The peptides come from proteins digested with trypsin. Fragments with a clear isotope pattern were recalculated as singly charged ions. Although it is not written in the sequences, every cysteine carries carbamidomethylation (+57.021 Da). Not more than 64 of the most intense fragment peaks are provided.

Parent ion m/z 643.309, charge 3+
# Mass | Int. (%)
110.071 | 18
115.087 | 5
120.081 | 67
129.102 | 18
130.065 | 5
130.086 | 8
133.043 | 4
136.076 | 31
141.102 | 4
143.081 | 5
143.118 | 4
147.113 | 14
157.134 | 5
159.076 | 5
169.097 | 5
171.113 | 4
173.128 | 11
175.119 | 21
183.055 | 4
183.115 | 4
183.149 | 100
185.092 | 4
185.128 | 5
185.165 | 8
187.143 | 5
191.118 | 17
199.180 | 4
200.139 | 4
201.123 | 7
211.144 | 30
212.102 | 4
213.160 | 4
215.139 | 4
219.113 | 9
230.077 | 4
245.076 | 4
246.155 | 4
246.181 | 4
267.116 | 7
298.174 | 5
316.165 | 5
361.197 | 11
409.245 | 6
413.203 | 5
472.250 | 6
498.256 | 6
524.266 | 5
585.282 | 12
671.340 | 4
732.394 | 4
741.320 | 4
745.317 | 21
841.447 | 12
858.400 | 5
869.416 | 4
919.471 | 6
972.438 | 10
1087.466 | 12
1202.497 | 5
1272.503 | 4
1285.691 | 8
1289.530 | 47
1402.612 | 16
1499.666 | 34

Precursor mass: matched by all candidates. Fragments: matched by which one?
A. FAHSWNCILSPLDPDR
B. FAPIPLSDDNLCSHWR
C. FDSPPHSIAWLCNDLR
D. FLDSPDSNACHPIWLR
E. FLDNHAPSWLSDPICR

Option B.

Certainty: very strong
Ion assignments:
183.149: int(PI-CO)
120.081: Imm-F
1289.530: y_10
1499.666: y_12
211.144: int(PI)
175.119: y_1
745.317: y_5
110.071: Imm-H
191.118: a_2
1402.612: y_11
841.447: b_8
1087.466: y_8
585.282: y_4
361.197: y_2
173.128: int(LS-CO)
972.438: y_7
219.113: b_2
201.123: int(LS)
498.256: y_3
1202.497: y_9
413.203: int(PLSD)
169.097: int(AP)
316.165: b_3
858.400: y_6
298.174: int(PLS)
1272.503: y_10-NH3
230.077: int(DN)
141.102: int(AP-CO)
133.043: Imm-C(cam)